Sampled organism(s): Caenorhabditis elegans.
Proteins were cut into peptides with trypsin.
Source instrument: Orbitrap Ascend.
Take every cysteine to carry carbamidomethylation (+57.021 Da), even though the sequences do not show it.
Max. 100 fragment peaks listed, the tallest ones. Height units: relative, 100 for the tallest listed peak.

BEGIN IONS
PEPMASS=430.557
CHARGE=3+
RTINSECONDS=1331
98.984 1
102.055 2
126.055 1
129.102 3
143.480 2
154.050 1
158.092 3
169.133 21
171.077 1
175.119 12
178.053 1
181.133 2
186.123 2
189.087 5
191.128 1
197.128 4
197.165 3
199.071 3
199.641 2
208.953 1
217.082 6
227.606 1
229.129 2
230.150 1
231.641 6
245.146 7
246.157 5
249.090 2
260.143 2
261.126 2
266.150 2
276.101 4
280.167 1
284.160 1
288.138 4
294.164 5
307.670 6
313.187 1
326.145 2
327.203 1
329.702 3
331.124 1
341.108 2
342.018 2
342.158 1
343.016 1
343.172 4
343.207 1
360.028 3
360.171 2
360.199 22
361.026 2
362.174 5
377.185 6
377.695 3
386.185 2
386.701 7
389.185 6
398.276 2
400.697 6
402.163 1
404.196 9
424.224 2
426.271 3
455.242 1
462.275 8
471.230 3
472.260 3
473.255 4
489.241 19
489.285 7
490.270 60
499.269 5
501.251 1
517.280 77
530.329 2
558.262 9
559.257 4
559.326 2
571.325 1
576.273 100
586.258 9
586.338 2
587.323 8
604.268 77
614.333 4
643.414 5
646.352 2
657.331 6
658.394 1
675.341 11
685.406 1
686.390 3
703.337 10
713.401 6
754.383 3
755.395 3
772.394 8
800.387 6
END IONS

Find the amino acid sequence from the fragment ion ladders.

The precursor at m/z 430.557, charge 3+, has a neutral mass of 1288.649 Da.

The y ladder begins at 19.018 (water plus a proton) and is read from the C-terminus:
y1 175.119: +156.101 = R
y2 246.157: +71.038 = A
y3 360.199: +114.042 = N
y4 489.241: +129.042 = E
y5 604.268: +115.027 = tentatively D
y6 703.337: +99.069 = V
y7 800.387: +97.050 = P
What is left from the last y ion to MH+: 489.27 = unidentified residues

Starting from a proton (1.007), the b series reads from the N-terminus:
b2 230.150: +229.143 = a gap consistent with K + T
b3 377.185: +147.035 = M(+15.99)
b4 490.270: +113.085 = L/I
b5 587.323: +97.053 = P
b6 686.390: +99.067 = V

Partial sequence: <gap 229.143>M[Oxidation]LPV<gap 115.027>ENAR. Leu and Ile weigh the same, so both are written L.

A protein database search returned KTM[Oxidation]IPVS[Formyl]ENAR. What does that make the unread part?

Gap 229.143 -> KT (229.143)
Gap 115.027 -> S[Formyl] (115.027)
Total: 1288.645 Da calculated, 1288.649 Da from the precursor.

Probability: 0.90
Interpreted peaks:
y5 604.27
b4 490.27
y3 360.20
y4 489.24
y1 175.12
y6 703.34
y5-H2O 586.26
a4 462.28
b5 587.32
b3 377.19
y7 800.39
y7^2+ 400.70
y2 246.16
b5^2+ 294.16
internal-TM[Oxidation]I 362.17
y3-NH3 343.17
b4-CH4SO 426.27
b4-H2O 472.26
y1-NH3 158.09
y4-H2O 471.23
b6 686.39
a5 559.33
y2-NH3 229.13
immonium E 102.06
b3-CH4SO 313.19
b2 230.15
a6 658.39